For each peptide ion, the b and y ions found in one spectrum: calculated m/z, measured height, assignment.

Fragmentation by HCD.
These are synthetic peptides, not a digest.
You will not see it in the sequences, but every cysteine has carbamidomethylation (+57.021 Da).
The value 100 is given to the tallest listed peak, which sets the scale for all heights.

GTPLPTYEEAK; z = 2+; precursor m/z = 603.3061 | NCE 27
159.076 4 b2
218.150 2 y2
256.129 4 b3
369.213 5 b4
419.203 22 y7²⁺
475.745 2 y8²⁺
476.235 2 y4
524.271 29 y9²⁺
639.298 1 y5
740.346 3 y6
837.399 100 y7
950.483 4 y8
1047.536 15 y9

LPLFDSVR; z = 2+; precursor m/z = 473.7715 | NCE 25
211.144 15 b2
324.228 3 b3
361.219 3 y3
368.703 2 y6²⁺
417.229 100 y7²⁺
476.246 8 y4
623.315 22 y5
736.399 21 y6
833.452 10 y7

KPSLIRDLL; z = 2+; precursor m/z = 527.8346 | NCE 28
226.155 11 b2
245.186 2 y2
405.745 7 b7²⁺
426.271 1 b4
462.287 8 b8²⁺
463.787 38 y8²⁺
516.314 3 y4
539.355 1 b5
629.398 7 y5
742.482 8 y6
829.514 39 y7
926.567 100 y8

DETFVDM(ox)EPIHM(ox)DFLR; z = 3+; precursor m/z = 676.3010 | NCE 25
175.119 1 y1
245.077 34 b2
346.124 21 b3
435.271 2 y3
493.193 5 b4
522.768 6 y8²⁺
587.290 1 y9²⁺
592.261 4 b5
660.807 11 y10²⁺
697.334 1 y5
718.321 65 y11²⁺
767.855 100 y12²⁺
841.389 74 y13²⁺
891.913 60 y14²⁺
1044.530 6 y8

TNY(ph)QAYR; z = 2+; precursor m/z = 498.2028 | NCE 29
175.119 23 y1
216.098 31 b2
338.182 32 y2
409.219 43 y3
447.679 21 y6²⁺
459.128 19 b3
537.278 43 y4
587.186 3 b4
658.223 4 b5
780.308 100 y5
894.351 30 y6

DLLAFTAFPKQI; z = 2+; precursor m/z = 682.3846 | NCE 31
132.102 5 y1
229.118 91 b2
260.160 16 y2
342.202 72 b3
388.255 12 y3
413.239 34 b4
485.308 100 y4
560.308 6 b5
568.329 2 y10²⁺
632.377 27 y5
661.356 4 b6
703.414 13 y6
732.393 5 b7
804.461 25 y7
879.461 3 b8
951.530 30 y8
1022.567 25 y9
1135.651 6 y10
1232.667 3 b11

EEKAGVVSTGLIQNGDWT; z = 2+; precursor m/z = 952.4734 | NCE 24
259.092 5 b2
306.145 84 y2
387.187 11 b3
458.225 16 b4
478.193 11 y4
515.246 11 b5
592.236 42 y5
614.314 42 b6
713.383 74 b7
720.295 100 y6
799.905 53 b16²⁺
800.415 58 b8
823.431 11 y16²⁺
833.379 42 y7
892.944 53 b17²⁺
901.463 21 b9
946.463 5 y8
958.484 16 b10
1003.484 21 y9
1071.568 47 b11
1104.532 21 y10
1184.652 84 b12
1191.564 53 y11
1290.632 21 y12
1312.711 47 b13
1426.754 21 b14
1483.775 5 b15
1517.759 11 y15
1598.802 47 b16

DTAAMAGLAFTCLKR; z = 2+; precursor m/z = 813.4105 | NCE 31
175.119 19 y1
217.082 12 b2
288.119 48 b3
303.214 5 y2
359.156 85 b4
416.298 4 y3
448.245 2 y7²⁺
490.197 23 b5
504.787 2 y8²⁺
533.297 6 y9²⁺
561.234 11 b6
568.816 15 y10²⁺
576.329 8 y4
618.255 12 b7
634.336 18 y11²⁺
669.855 15 y12²⁺
677.376 18 y5
705.373 11 y13²⁺
731.339 6 b8
755.897 4 y14²⁺
802.376 3 b9
824.445 37 y6
895.482 67 y7
1008.566 21 y8
1065.587 100 y9
1136.625 82 y10
1267.665 39 y11
1338.702 11 y12
1409.739 4 y13

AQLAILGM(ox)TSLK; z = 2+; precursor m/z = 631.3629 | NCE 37
147.113 6 y1
200.103 100 b2
260.197 5 y2
313.187 44 b3
347.229 10 y3
384.224 14 b4
448.277 13 y4
497.308 2 b5
595.312 4 y5
652.333 24 y6
765.417 23 y7
878.502 12 y8
949.539 11 y9
1062.623 7 y10

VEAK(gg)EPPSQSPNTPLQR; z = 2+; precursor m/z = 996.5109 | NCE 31
175.119 8 y1
229.118 7 b2
300.155 3 b3
303.178 2 y2
513.314 15 y4
542.293 10 b4
614.362 2 y5
661.347 88 y12²⁺
671.336 32 b5
768.389 2 b6
825.458 18 y7
882.455 2 y15²⁺
912.490 15 y8
1040.548 4 y9
1080.532 4 b9
1127.580 5 y10
1167.564 3 b10
1224.633 16 y11
1321.686 100 y12
1450.729 15 y13

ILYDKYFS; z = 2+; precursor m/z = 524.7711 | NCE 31
106.050 18 y1
227.175 74 b2
253.118 8 y2
416.182 6 y3
468.229 5 y7²⁺
505.266 4 b4
544.277 33 y4
633.361 3 b5
659.304 40 y5
796.424 16 b6
822.367 100 y6
935.451 33 y7
943.492 5 b7

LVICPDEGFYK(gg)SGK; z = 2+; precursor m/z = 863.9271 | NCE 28
147.113 1 y1
204.134 3 y2
213.160 37 b2
291.166 9 y3
326.244 16 b3
486.274 8 b4
533.304 9 y4
621.293 26 y10²⁺
696.367 8 y5
701.309 39 y11²⁺
757.851 9 y12²⁺
807.385 2 y13²⁺
843.436 4 y6
900.457 12 y7
1029.500 11 y8
1144.527 8 y9
1241.580 100 y10
1401.610 30 y11
1514.694 10 y12